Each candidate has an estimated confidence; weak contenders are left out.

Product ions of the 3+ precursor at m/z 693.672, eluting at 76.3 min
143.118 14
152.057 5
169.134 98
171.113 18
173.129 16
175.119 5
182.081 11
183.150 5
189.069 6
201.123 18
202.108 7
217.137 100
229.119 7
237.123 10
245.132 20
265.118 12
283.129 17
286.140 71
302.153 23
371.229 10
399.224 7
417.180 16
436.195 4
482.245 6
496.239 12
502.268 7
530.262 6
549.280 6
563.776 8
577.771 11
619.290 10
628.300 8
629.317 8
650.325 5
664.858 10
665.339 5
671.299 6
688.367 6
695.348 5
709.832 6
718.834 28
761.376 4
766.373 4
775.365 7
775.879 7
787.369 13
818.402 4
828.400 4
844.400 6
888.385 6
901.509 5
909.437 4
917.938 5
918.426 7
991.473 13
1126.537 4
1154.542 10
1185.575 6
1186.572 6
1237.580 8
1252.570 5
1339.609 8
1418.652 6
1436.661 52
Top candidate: IMGLDLPSGGHLTHGFYTY
How sure: very strong
Other contenders: nothing close
Share of listed intensity explained: 50%
Bonds covered: 9 of 18
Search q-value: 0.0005
Protein's organism: Ectocarpus siliculosus
Observed mass: 2077.994 Da
Annotation: y1 at 182.081, a2 at 217.137, b2 at 245.132, y2-H2O at 265.118, y2 at 283.129, internal-GLD at 286.140, b3 at 302.153, internal-GLDL at 399.224, internal-MGLD at 417.180, internal-PSGGH at 436.195, a5 at 502.268, b5 at 530.262, internal-PSGGHL at 549.280, y13-H2O^2 at 709.832, y13^2 at 718.834, y14-H2O^2 at 766.373, y14^2 at 775.365, y7 at 888.385, y17^2 at 917.938, y11 at 1252.570, y12 at 1339.609, y13-H2O at 1418.652, y13 at 1436.661

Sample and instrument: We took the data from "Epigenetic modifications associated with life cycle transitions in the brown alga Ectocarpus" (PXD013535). organism=Ectocarpus siliculosus. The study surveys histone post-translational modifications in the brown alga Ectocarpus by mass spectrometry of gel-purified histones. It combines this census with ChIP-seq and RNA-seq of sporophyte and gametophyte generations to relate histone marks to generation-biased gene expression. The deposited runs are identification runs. The sample: strain: Ec32; material: histones from isolated nuclei; extract: acid-extracted histones, SDS-PAGE gel band, protease digest. Peptides were generated by digestion with trypsin. The mass spectrometer used was Q Exactive HF-X, with HCD as the fragmentation method.